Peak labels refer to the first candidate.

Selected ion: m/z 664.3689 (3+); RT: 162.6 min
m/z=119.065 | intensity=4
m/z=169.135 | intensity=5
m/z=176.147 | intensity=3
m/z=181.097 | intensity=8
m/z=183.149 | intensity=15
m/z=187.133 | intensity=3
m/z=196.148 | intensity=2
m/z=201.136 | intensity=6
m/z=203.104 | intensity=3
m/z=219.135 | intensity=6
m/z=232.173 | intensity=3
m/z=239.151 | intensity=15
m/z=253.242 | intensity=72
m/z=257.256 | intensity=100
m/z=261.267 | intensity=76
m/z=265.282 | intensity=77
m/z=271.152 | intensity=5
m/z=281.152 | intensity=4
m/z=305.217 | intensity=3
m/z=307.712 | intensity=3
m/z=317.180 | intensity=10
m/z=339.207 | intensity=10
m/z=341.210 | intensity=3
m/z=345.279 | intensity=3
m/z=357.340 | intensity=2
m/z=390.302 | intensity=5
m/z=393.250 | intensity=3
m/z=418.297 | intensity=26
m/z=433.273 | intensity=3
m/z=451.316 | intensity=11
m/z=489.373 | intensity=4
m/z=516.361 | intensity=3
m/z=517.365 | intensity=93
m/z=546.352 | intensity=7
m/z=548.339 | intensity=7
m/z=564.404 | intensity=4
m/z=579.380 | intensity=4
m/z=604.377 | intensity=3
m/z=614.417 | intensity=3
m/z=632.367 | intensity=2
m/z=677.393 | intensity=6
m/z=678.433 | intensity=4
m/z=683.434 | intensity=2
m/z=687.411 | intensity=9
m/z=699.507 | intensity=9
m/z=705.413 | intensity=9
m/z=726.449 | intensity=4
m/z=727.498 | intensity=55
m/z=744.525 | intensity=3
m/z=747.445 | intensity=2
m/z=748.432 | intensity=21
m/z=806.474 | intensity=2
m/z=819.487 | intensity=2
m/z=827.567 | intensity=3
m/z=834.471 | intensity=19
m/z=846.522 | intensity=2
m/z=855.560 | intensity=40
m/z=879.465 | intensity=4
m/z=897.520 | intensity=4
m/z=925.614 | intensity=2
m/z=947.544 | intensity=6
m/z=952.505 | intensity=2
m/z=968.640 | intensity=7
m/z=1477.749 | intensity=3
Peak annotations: y1 451.316; y2 579.380; y3 726.449; b1 433.273; b2 546.352; b3 677.393; b4 748.432; b5 879.465
Likeliest peptide: [TMTpro]-QLMAMAESVFQK[TMTpro]
Certainty: 90%
Mods: a TMTpro tag on the N-terminus and a TMTpro tag on K12; Chemical formula: C76[13C]14H149N17[15N]4O24S2; Precursor mass error: -1.4 ppm; Intensity explained: 7%; Bonds covered: 8 of 11; Protein's organism: Cricetulus griseus; Measured neutral mass: 1990.085 Da

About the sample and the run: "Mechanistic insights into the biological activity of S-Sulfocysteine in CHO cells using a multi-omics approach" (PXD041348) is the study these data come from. The sample under study is from Cricetulus griseus. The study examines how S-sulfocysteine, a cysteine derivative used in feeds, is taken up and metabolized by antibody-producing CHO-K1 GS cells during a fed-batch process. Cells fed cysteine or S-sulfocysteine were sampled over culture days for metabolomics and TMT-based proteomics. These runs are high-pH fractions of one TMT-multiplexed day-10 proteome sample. Proteolytic enzyme: trypsin. Acquisition instrument: timsTOF Pro.